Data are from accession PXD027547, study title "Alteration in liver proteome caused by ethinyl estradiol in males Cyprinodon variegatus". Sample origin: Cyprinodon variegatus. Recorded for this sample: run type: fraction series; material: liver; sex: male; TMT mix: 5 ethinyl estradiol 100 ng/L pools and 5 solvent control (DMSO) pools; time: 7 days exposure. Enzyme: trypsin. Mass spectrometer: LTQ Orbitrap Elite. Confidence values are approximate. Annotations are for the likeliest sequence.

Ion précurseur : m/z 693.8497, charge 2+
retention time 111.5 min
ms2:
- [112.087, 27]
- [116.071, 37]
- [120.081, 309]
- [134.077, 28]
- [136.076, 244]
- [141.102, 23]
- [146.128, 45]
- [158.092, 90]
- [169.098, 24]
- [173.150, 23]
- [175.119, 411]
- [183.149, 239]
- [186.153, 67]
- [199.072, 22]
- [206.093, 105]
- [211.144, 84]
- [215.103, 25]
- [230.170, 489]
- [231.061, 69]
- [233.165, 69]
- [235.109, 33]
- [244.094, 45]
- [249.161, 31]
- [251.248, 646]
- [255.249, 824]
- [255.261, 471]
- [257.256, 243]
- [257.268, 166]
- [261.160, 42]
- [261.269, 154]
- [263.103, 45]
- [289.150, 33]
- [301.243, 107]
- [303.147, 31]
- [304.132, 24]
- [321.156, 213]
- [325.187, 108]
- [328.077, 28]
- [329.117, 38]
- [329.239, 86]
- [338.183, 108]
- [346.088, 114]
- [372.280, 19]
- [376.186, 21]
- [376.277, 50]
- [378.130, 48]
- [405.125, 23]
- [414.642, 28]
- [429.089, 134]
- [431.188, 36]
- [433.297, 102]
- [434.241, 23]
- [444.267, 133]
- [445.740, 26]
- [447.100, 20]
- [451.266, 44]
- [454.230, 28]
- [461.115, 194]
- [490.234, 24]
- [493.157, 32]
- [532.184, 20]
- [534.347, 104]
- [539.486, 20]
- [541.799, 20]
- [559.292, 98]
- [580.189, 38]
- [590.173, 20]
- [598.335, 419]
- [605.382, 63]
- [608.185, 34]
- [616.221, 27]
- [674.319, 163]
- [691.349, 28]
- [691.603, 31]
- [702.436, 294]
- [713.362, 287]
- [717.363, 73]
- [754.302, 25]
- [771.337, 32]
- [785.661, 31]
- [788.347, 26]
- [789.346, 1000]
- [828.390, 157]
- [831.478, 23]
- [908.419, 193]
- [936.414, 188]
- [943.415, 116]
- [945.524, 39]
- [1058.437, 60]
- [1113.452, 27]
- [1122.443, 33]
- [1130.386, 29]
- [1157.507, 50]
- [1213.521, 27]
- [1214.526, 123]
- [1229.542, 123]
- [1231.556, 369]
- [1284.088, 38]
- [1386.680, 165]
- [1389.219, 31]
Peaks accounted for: {"175.119": "y1", "338.183": "y2", "451.266": "y3", "598.335": "y4", "713.362": "y5", "828.390": "y6", "943.415": "y7", "1058.437": "y8", "329.239": "b1", "444.267": "b2", "559.292": "b3", "674.319": "b4", "789.346": "b5", "936.414": "b6", "158.092": "y1-NH3", "321.156": "y2-NH3", "434.241": "y3-NH3", "771.337": "b5-H2O", "301.243": "a1", "908.419": "a6", "1386.680": "prec", "346.088": "internal DDD", "376.186": "internal DFI", "378.130": "internal DDF", "461.115": "internal DDDD", "493.157": "internal DDDF", "112.087": "immonium R-NH3", "120.081": "immonium F", "136.076": "immonium Y", "230.170": "intact tag"}
Likeliest peptide: [+229.1629]-VDDDDFIYR, probability 90%
Modifications: a TMT 6/10/11-plex tag on the N-terminus | Formula: C59[13C]4H92N13[15N]O21 | Matched intensity: 48% | Cleavages seen: 8 of 8 | Source protein: Acyl-CoA thioesterase 11 (A0A3Q2DA41) | Protein positions: 173-181 | Protein's organism: Cyprinodon variegatus | Measured neutral mass: 1385.685 Da | Order taken from the database: none